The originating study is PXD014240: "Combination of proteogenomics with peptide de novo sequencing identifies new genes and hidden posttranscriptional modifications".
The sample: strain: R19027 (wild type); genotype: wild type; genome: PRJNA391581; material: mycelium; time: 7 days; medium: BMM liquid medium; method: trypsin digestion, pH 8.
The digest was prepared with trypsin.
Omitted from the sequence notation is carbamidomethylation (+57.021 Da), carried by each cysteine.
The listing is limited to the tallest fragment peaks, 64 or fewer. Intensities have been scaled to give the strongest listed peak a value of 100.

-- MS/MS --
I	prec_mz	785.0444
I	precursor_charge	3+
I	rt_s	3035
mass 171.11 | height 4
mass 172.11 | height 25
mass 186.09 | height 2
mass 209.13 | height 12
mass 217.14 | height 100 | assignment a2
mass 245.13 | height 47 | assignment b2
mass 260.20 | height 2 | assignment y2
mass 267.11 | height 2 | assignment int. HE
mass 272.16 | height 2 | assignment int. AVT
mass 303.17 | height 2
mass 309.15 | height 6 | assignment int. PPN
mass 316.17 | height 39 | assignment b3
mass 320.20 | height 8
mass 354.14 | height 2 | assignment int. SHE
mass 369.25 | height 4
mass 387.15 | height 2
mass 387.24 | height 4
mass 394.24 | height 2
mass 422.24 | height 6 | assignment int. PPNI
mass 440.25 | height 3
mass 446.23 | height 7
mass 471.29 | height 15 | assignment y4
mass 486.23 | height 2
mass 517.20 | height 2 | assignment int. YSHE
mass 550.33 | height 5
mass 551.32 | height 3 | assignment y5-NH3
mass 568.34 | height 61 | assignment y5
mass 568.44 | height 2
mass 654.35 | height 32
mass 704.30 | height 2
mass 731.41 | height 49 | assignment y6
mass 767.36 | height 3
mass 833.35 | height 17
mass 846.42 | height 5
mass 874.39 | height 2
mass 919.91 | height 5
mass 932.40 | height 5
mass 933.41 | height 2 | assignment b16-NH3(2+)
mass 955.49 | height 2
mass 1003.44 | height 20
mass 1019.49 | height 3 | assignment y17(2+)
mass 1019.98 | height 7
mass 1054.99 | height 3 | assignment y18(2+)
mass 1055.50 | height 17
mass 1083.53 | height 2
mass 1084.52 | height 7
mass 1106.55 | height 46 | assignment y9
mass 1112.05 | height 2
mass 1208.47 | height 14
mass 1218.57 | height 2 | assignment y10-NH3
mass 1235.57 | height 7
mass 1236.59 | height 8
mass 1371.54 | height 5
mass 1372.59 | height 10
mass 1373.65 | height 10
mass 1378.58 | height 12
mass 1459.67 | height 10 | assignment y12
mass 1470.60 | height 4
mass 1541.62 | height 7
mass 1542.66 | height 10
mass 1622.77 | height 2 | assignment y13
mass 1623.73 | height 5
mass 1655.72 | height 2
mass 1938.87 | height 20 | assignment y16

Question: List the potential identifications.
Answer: MLAVTSQYSHEPYDYPPNIK
Est. probability: 99%
Other candidates: none